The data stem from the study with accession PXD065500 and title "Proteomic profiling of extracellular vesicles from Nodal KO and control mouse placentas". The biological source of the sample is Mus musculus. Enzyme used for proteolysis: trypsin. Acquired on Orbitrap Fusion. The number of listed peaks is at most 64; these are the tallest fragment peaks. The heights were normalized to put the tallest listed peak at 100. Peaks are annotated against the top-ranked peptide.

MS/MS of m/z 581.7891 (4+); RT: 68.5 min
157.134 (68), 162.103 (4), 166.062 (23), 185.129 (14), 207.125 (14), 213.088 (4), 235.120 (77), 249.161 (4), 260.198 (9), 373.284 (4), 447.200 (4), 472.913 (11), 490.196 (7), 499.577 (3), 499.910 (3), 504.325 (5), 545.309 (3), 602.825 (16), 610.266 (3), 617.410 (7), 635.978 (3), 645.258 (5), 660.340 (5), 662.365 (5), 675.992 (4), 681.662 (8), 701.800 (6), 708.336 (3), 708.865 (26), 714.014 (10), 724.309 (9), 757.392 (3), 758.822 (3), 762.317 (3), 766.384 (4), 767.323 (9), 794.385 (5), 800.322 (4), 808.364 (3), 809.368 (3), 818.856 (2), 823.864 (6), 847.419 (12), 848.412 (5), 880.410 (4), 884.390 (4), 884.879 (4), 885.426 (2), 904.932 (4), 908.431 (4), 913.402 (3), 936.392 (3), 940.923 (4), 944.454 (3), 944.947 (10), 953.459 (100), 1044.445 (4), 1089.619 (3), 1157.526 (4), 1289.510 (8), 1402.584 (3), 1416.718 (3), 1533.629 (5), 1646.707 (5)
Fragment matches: 157.13 a2+; 185.13 b2+; 207.13 PH-CO internal; 213.09 PD internal; 235.12 PH internal; 260.20 y2+; 373.28 y3+; 447.20 PHPD internal; 472.91 y12+++; 490.20 PDYN internal; 504.33 y4+; 545.31 y9++; 602.83 y10++; 610.27 PHPDY internal; 617.41 y5+; 635.98 y16+++; 660.34 y11++; 681.66 y17+++; 708.87 y12++; 714.01 y18+++; 724.31 PHPDYN internal; 766.38 a7+; 794.39 b7+; 847.42 y14++; 904.93 y15++; 908.43 b8+; 944.45 y16-H2O++; 944.95 y16-NH3++; 953.46 y16++; 1089.62 y9+; 1416.72 y12+
Interpretation: AIPHPDYNPDDRSNDIMLLK, 0.99
Elemental formula: C101H158N28O33S | Calculated mass: 2323.1267 Da | Cleavages seen: 14 of 19 | Protein's organism: Mus musculus | Order not fixed by the main ion series: A1-I2, R12-D15, L19-K20